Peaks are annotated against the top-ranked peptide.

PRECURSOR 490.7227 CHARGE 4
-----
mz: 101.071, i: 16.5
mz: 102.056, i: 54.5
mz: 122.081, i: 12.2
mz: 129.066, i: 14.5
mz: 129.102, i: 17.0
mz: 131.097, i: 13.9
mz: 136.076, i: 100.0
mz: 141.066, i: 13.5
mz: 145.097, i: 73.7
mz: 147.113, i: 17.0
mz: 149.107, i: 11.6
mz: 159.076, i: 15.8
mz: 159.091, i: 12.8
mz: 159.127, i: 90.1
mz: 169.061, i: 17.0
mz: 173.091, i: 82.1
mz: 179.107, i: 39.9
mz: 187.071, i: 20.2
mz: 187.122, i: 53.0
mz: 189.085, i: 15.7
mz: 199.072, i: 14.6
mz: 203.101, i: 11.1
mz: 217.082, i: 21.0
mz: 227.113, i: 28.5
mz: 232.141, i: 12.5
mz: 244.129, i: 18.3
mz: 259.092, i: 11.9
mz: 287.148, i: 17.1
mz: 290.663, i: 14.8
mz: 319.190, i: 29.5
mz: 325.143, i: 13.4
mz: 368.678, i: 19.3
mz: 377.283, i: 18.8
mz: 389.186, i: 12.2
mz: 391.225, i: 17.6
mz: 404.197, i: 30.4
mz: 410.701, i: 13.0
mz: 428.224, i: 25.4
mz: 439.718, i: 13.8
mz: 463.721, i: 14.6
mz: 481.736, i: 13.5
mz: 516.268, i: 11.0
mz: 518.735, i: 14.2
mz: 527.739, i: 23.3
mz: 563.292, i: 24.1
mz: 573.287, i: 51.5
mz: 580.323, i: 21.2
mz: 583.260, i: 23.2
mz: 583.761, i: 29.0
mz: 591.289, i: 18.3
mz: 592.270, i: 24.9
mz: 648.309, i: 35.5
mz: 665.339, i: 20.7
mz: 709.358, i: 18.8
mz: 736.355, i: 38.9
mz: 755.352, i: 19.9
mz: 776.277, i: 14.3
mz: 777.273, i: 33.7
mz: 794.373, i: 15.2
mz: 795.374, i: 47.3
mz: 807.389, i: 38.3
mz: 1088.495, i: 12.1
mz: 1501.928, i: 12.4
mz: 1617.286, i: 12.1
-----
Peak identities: imm. Y 136.08, imm. E 102.06, b5-H2O+ 573.29, b6+ 648.31, y10-NH3++ 583.76, b2-NH3+ 227.11, b4+ 428.22, y10++ 592.27, y5-NH3+ 563.29, y9++ 527.74, y10-H2O++ 583.26, y5+ 580.32, y6+ 709.36, b5+ 591.29, y1+ 147.11, y1-H2O+ 129.10, y5++ 290.66, y9-H2O++ 518.74, y7-H2O++ 410.70, b7++ 389.19
Call: SRPSYGEEESEEGGYRK (0.99)
Modified residues: none
Calculated monoisotopic mass: 1958.8606 Da
Error: +0.6 ppm
Matched intensity: 35%
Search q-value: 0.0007
Species: Physcomitrium patens

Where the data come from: The sample was obtained from Physcomitrium patens. Peptides were produced with trypsin as the protease. These are HCD spectra acquired on Q Exactive.